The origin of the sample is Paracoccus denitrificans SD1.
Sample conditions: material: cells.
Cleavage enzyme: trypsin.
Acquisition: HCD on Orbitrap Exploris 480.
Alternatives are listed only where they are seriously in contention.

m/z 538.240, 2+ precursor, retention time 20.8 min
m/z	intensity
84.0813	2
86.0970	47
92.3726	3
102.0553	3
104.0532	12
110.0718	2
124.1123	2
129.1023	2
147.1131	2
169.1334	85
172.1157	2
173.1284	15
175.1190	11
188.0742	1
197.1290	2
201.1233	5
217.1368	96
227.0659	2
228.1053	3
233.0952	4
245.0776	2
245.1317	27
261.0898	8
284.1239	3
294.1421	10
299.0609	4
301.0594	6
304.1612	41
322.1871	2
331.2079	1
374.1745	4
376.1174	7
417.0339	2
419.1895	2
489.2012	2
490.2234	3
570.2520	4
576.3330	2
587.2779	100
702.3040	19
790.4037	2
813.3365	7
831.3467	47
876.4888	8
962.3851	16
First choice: LMEDPADER
ID confidence: high, 99%
Other contenders: -
Mods: none
Formula: C43H70N12O18S
Calculated monoisotopic mass: 1074.4652 Da
Explained intensity: 76%
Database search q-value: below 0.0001
Protein match: Extracellular solute-binding protein, family 5 (Pden_1807, A1B310)
Organism: Paracoccus denitrificans
Peak labels: 587.2779 = y5 | 217.1368 = a2 | 831.3467 = y7 | 86.0970 = imm. L/I | 304.1612 = y2 | 245.1317 = b2 | 702.3040 = y6 | 962.3851 = y8 | 104.0532 = imm. M | 175.1190 = y1 | 294.1421 = y5++ | 261.0898 = int. ME | 376.1174 = int. MED | 813.3365 = y7-H2O | 233.0952 = int. ME-CO | 570.2520 = y5-NH3 | 374.1745 = b3 | 284.1239 = int. DPA | 102.0553 = imm. E | 490.2234 = y4 | 227.0659 = int. ED-H2O | 489.2012 = b4 | 245.0776 = int. ED | 419.1895 = y3